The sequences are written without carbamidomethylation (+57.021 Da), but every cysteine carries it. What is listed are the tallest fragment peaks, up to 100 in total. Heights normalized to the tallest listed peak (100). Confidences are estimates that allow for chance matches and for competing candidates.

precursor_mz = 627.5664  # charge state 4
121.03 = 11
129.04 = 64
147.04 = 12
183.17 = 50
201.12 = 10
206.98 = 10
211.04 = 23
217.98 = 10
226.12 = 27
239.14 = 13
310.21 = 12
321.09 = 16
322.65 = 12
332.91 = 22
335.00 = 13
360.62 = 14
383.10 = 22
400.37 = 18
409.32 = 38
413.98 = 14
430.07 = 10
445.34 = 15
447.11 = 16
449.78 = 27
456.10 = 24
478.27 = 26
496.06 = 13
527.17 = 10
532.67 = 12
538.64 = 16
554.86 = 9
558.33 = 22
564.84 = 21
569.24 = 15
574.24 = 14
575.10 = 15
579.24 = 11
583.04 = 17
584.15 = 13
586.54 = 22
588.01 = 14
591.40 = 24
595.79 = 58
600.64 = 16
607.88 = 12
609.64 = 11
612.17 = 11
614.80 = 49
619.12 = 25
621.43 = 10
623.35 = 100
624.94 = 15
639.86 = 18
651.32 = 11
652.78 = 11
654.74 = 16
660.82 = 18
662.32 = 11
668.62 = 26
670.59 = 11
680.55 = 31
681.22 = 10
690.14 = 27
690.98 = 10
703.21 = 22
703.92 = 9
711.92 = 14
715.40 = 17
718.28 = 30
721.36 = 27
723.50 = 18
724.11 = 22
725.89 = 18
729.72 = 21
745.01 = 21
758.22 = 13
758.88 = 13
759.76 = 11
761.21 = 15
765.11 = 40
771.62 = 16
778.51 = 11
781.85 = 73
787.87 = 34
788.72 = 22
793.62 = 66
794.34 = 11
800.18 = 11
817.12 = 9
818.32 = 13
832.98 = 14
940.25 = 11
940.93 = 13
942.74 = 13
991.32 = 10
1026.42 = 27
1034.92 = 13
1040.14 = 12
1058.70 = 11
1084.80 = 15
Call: KPITSTGAHQQQDGQLHSHHTAK (99%)
Modifications: none
Elemental formula: C105H167N37O35
Theoretical neutral mass: 2506.2425 Da
Precursor error: -2.4 ppm
Backbone bonds with an ion: 7 of 22
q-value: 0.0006
Protein match: Zinc finger protein hangover (hang, Q9VXG1)
Order not fixed by the main ion series: K1-P2, I3-S5, T6-G14, Q15-L16, H17-H19, H20-T21
Identified fragments:
129.04	y1-H2O
147.04	y1
217.98	y2
226.12	b2
409.32	y7++
456.10	y4
527.17	b5
623.35	parent-H2O++++
787.87	b22+++
1058.70	y9

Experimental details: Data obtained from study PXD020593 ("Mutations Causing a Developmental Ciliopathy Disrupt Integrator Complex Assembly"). Species in the dataset: Drosophila melanogaster and Homo sapiens. Proteins were subjected to digestion with trypsin. Acquired on Orbitrap Fusion. The fragment scans are low resolution (about ±0.5 m/z).